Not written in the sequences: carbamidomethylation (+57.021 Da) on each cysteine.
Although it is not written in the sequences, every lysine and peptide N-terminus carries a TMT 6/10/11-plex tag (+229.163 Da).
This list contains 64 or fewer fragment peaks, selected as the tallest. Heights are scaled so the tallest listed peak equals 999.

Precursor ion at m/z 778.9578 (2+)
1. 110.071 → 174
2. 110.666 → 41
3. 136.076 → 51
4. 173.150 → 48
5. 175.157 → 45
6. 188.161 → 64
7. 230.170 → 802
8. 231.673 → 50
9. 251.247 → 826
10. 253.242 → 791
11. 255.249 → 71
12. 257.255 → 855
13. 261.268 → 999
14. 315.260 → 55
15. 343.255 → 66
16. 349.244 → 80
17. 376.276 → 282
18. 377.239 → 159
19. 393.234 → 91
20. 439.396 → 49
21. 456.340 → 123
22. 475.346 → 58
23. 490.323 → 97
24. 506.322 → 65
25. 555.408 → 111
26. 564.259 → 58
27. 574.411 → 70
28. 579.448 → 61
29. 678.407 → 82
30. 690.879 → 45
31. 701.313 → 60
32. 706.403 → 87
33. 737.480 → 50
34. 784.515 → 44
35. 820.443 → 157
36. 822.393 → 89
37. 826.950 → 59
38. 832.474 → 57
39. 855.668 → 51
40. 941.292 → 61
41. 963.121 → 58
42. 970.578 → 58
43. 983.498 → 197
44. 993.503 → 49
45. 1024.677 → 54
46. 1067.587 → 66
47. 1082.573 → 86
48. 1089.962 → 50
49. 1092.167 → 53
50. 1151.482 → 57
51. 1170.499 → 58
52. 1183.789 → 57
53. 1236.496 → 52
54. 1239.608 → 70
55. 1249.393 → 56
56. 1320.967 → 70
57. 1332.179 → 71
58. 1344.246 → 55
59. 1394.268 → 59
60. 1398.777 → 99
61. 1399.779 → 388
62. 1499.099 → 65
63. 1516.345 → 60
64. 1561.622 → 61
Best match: FISENYVVK
Est. probability: 0.99
Next best: none
Modified residues: only the fixed ones
Monoisotopic mass: 1555.9016 Da
Precursor error: -0.3 ppm
Cleavages seen: 7 of 8
Source protein: Dedicator of cytokinesis protein 1 (MGAL_10B048457, A0A8B6GAC5)
Residues: 260-268
Protein's organism: Mytilus galloprovincialis
Neutral mass: 1555.901 Da
Order taken from the database: S3-E4
Peak assignments: 136.076 = Imm-Y, 230.170 = tag ion, 349.244 = a1+, 376.276 = y1+, 377.239 = b1+, 475.346 = y2+, 490.323 = b2+, 574.411 = y3+, 678.407 = a4+, 706.403 = b4+, 737.480 = y4+, 820.443 = b5+, 983.498 = b6+, 1067.587 = y7+, 1082.573 = b7+

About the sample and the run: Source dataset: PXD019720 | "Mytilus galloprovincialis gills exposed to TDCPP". Source organism: Mytilus galloprovincialis. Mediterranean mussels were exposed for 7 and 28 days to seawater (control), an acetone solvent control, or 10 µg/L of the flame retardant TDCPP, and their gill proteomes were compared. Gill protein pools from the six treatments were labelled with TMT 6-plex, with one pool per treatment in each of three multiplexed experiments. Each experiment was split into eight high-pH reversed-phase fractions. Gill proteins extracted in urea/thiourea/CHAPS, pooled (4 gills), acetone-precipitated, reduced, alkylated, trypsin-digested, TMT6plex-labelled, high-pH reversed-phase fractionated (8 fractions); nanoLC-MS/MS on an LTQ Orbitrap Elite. The sample: run type: fraction series; material: gills; mixed conditions: control, solvent control (acetone) and TDCPP 10 µg/L at 7 and 28 days; extract: high pH reversed-phase peptide fraction; fraction: fraction 6. Proteins were digested with trypsin. The mass spectrometer used for acquisition was LTQ Orbitrap Elite.